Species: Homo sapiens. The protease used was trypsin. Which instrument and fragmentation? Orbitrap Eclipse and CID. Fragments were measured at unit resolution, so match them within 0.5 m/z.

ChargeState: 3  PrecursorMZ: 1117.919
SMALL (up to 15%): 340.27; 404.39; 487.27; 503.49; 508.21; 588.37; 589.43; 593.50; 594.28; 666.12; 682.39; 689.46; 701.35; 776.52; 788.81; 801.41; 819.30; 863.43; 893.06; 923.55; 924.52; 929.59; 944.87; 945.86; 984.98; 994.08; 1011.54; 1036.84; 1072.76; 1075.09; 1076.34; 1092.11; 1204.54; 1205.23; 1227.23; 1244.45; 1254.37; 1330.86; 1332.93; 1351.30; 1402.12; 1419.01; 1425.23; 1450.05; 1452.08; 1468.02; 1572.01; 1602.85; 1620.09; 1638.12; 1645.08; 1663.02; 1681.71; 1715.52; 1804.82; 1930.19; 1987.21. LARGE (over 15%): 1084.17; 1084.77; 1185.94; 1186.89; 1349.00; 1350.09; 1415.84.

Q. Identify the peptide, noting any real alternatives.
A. [+304.2071]-VVLGDGVQLPPGDYSTTPGGTLFSTTPGGTR, high, 99%

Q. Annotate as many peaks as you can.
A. 487.27 -> y5, 588.37 -> y6, 689.46 -> y7, 776.52 -> y8, 923.55 -> y9, 1036.84 -> y10, 1349.00 -> y14, 1450.05 -> y15, 1638.12 -> y17, 1084.17 -> y22^2, 1254.37 -> y25^2, 1425.23 -> y29^2, 404.39 -> b1, 503.49 -> b2, 944.87 -> b7, 1072.76 -> b8, 1185.94 -> b9, 1330.86 -> y14-18, 1075.09 -> y22-18^2, 1419.01 -> b12-18, 1987.21 -> b17-17, 945.86 -> b7 13C, 1186.89 -> b9 13C, 1350.09 -> y14 13C

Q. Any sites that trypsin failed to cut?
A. There are none.

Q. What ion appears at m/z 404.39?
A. mz=404.39; ion=b1; description=the first residue (V), charge 1+

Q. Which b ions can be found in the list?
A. b1, b2, b7, b8 and b9.

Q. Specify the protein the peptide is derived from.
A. Eukaryotic translation initiation factor 4E-binding protein 1 (EIF4EBP1, Q13541), residues 21 to 51.